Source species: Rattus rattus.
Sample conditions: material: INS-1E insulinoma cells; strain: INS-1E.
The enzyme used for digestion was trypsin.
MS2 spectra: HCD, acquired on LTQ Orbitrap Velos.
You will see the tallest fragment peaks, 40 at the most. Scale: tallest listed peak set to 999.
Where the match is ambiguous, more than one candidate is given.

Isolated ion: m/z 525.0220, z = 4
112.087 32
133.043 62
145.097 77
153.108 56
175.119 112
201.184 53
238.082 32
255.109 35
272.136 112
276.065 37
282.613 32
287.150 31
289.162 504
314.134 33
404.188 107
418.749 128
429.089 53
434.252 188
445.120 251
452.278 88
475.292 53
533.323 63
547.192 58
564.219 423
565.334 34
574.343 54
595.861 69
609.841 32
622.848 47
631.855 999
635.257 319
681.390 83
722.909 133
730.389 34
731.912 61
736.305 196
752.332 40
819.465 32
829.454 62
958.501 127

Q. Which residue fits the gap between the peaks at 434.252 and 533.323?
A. The distance between the peaks is 99.071, which fits the residue mass of valine (V), 99.068.

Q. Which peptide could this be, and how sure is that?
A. (+304.21)-EVFRLPTDVTAC(+57.02)DNR - 99%

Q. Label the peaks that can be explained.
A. {"immonium R-NH3": 112.087, "immonium C(cam)": 133.043, "y1": 175.119, "y2-NH3": 272.136, "internal C(+57.02)D": 276.065, "y4++": 282.613, "y2": 289.162, "internal PTD": 314.134, "y3": 404.188, "b4++": 418.749, "b1": 434.252, "b5++": 475.292, "b2": 533.323, "y4-NH3": 547.192, "y4": 564.219, "b7-H2O++": 565.334, "b7++": 574.343, "b8-H2O++": 622.848, "b8++": 631.855, "y5": 635.257, "b9++": 681.390, "b10-H2O++": 722.909, "b10++": 731.912, "y6": 736.305, "b4-NH3": 819.465}

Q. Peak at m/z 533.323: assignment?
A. The m/z 533.323 peak is b2, meaning the first 2 residues (EV), charge 1+.

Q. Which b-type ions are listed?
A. b1, b2, b4, b5, b7, b8, b9 and b10.

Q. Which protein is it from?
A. NudC domain-containing protein 1 (Nudcd1, A0A9K3Y8F7, Rattus norvegicus), residues 99 to 113.

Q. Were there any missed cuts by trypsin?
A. Count: 1. Location: after R4.